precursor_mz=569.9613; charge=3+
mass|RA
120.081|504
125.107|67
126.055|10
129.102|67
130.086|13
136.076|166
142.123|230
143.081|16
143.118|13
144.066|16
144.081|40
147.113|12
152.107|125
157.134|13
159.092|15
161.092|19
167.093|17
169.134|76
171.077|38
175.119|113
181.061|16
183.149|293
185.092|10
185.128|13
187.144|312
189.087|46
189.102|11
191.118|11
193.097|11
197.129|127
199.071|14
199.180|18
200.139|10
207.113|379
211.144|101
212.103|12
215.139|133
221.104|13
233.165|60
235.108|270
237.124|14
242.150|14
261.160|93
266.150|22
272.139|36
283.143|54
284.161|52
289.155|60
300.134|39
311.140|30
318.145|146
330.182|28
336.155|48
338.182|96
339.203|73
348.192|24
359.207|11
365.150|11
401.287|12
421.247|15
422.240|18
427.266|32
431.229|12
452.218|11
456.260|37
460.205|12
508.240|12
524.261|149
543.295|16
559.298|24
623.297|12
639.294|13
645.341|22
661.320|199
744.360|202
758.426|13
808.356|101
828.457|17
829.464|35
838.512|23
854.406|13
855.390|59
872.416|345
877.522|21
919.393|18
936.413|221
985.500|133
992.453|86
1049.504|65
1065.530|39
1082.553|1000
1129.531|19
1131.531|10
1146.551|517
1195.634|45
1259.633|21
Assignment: LTSFLPIQM[Oxidation]HWYR
Conf.: 0.99
Modified residues: oxidation on M9; Elemental formula: C81H118N20O19S; Calculated monoisotopic mass: 1706.8603 Da; Bonds covered: 10 of 12; Precursor neutral mass: 1706.862 Da
Labelled peaks: 120.08 [imm F], 136.08 [imm Y], 159.09 [imm W], 175.12 [y1], 187.14 [a2], 197.13 [b2-H2O], 215.14 [b2], 284.16 [b3-H2O], 318.15 [int TSF-H2O], 330.18 [int SFL-H2O], 336.16 [int TSF], 338.18 [y2], 339.20 [int PIQ], 348.19 [int SFL], 431.23 [b4-H2O], 524.26 [y3], 623.30 [int PIQM[Oxidation]H], 661.32 [y4], 744.36 [y5-CH4SO], 808.36 [y5], 872.42 [y6-CH4SO], 919.39 [y6-NH3], 936.41 [y6], 985.50 [y7-CH4SO], 1049.50 [y7], 1082.55 [y8-CH4SO], 1129.53 [y8-NH3], 1146.55 [y8], 1195.63 [y9-CH4SO], 1259.63 [y9]

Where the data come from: Conditions of this sample: organism: Spodoptera frugiperda; extract: in-gel tryptic digest. Cleaved with trypsin. The instrument in this experiment was Q Exactive HF. Where isotope peaks gave a fragment's charge, it was converted to its singly charged m/z.